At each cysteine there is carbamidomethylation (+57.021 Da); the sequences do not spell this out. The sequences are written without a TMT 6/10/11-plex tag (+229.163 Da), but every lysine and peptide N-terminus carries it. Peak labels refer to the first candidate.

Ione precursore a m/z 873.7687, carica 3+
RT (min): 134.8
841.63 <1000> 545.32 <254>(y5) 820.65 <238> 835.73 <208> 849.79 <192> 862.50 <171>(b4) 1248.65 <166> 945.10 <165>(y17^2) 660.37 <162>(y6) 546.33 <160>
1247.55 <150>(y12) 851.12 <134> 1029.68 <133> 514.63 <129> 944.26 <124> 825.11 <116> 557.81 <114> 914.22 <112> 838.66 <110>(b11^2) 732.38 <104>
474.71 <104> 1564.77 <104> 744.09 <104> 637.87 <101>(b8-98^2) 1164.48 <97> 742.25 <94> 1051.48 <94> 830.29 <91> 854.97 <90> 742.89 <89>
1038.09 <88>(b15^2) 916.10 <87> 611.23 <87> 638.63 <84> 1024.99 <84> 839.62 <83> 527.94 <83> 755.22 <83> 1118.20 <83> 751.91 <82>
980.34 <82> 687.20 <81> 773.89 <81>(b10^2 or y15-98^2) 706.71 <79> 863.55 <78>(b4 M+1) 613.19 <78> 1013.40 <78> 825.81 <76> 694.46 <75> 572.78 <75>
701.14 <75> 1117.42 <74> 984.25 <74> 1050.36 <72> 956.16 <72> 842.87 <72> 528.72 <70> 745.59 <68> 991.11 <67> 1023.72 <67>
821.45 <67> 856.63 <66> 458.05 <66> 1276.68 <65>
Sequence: KGSMIS(ph)VMSSEGNIDSPVSR
Probability correct: 0.75
Other contenders: KGS(ph)MISVMSSEGNIDSPVSR (prob. 0.10)
The fragments leave the site open.

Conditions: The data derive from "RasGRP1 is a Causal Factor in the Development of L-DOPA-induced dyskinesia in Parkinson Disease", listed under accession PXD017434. This sample is of Mus musculus origin. Sample details: material: striatum; treatment: L-DOPA; extract: phosphopeptide enrichment (Fe-NTA). Cleaved with trypsin. Mass spectrometer: Orbitrap Fusion. Fragmentation method: CID. Fragments were measured at unit resolution, so match them within 0.5 m/z.